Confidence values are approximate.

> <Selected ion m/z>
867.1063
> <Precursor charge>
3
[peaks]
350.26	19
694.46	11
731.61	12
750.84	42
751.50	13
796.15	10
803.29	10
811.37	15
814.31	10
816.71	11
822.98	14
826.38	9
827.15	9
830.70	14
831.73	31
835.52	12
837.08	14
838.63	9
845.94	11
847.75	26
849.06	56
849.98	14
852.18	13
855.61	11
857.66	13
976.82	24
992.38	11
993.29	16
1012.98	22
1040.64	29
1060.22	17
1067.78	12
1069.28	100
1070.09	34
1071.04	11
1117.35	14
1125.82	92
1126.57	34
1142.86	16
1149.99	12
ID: YWIGGAANDATHTVVFSQLHINGK (prob. 0.90)
Mods: none
Formula: C118H175N33O34
Monoisotopic mass: 2598.2979 Da
Precursor error: -0.3 ppm
Intensity explained: 41%
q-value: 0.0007
From protein: Acyl-coenzyme A oxidase (KP509_11G062900, A0A8T2TVZ3)
Peak identities: 350.26 b2, 750.84 y22+++, 826.38 y15++, 976.82 y18++, 1040.64 y20++, 1060.22 y21-H2O++, 1069.28 y21++, 1125.82 y22++, 1142.86 y10

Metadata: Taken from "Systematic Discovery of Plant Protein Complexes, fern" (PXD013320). Sample source (organism): Ceratopteris richardii. Recorded for this sample: run type: fraction series; material: frond extract; extract: native extract, size exclusion chromatography. Enzyme: trypsin. Measured on Orbitrap Fusion. Low-resolution MS/MS; allow 0.5 m/z on fragment masses.